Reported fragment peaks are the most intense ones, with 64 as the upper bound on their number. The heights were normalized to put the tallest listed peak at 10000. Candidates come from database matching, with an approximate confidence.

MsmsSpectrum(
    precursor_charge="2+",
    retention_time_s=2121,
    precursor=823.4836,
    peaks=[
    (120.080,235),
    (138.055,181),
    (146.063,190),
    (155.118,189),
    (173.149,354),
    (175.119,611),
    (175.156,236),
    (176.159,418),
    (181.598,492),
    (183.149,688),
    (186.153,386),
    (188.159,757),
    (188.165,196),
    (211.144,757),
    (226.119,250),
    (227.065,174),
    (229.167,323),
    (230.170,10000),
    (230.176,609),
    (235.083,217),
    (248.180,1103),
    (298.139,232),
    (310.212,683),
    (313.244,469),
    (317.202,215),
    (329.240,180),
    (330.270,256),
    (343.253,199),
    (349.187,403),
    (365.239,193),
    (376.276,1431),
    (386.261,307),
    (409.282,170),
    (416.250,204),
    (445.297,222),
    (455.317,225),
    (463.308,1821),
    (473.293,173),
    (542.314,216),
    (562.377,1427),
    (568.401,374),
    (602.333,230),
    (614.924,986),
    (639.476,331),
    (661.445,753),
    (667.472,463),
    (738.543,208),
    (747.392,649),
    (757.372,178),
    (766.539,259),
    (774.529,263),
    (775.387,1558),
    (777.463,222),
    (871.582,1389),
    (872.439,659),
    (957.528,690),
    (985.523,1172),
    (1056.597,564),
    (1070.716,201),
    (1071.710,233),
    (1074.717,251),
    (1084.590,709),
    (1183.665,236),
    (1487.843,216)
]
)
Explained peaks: 376.276 -> y1 +K(tmt), 463.308 -> y2 +S, 562.377 -> y3 +V, 661.445 -> y4 +V, 774.529 -> y5 +L, 871.582 -> y6 +P, 614.924 -> y7 2+ +K(tmt), 775.387 -> b4, 872.439 -> b5 +P, 985.523 -> b6 +L, 1084.590 -> b7 +V, 1183.665 -> b8 +V, 445.297 -> y2-H2O, 757.372 -> b4-H2O, 146.063 -> a1, 747.392 -> a4, 957.528 -> a6, 1056.597 -> a7, 310.212 -> internal-PLV, 409.282 -> internal-PLVV, 568.401 -> internal-K(tmt)PL, 602.333 -> internal-EDK(tmt), 667.472 -> internal-K(tmt)PLV, 230.170 -> intact tag
Shortlist:
- (ac)-MEDK(tmt)PLVVSK(tmt)	very strong
Modified residues: acetylation on the N-terminus, a TMT 6/10/11-plex tag on K4 and a TMT 6/10/11-plex tag on K10 | Monoisotopic mass: 1644.9526 Da | Share of listed intensity explained: 67% | Bond coverage: 7 of 9 | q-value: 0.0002 | Organism: Rattus norvegicus

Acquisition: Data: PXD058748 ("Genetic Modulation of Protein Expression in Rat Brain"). Sample from Rattus norvegicus. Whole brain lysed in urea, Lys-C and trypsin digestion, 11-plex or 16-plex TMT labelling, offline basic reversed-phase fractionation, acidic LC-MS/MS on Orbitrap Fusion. Proteolytic enzyme: trypsin. Precursors were fragmented using HCD; instrument: Orbitrap Fusion.